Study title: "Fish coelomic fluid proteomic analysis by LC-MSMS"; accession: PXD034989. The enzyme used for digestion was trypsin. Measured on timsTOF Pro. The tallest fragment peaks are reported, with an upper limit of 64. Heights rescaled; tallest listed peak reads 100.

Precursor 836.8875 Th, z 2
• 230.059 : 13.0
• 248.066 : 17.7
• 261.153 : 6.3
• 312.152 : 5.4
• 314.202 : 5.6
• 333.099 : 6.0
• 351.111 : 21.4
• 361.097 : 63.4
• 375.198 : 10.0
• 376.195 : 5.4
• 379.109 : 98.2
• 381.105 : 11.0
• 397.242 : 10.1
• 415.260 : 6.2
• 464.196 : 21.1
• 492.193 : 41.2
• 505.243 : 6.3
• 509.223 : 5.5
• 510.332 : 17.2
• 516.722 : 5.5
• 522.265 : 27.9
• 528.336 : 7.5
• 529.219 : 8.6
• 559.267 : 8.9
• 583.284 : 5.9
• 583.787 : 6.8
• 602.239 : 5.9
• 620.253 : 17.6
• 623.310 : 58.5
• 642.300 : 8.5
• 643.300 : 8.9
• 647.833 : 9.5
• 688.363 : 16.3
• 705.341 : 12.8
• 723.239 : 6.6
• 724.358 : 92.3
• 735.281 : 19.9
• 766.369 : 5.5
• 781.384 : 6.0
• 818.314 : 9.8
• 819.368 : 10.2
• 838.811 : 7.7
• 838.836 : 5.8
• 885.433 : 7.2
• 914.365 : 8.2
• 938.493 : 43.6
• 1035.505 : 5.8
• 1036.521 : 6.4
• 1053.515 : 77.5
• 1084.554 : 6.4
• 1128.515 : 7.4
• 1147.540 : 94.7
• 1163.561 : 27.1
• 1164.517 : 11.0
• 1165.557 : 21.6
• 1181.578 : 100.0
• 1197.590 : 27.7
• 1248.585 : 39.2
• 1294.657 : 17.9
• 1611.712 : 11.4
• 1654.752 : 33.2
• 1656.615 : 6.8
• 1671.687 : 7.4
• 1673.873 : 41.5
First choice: C[+57.0215]SMIQDTITTFNNK (near certain, 99%)
Elemental formula: C69H113N19O25S2; Precursor mass error: +0.5 ppm; Cleavages seen: 10 of 13; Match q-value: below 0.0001; Protein match: Vitellogenin-like (LOC113039913, A0A6P6J7D4); Residues: 1360-1373; Precursor neutral mass: 1671.760 Da
Explained peaks:
230.059	b(2)-H2O
248.066	b(2)
261.153	y(2)
351.111	a(3)
361.097	b(3)-H2O
375.198	y(3)
379.109	b(3)
464.196	a(4)
492.193	b(4)
505.243	y(4)-NH3
522.265	y(4)
602.239	b(5)-H2O
620.253	b(5)
623.310	y(5)
647.833	y(11) 2+
724.358	y(6)
735.281	b(6)
818.314	b(7)-H2O
938.493	y(8)
1035.505	y(9)-H2O
1053.515	y(9)
1163.561	y(10)-H2O
1181.578	y(10)
1294.657	y(11)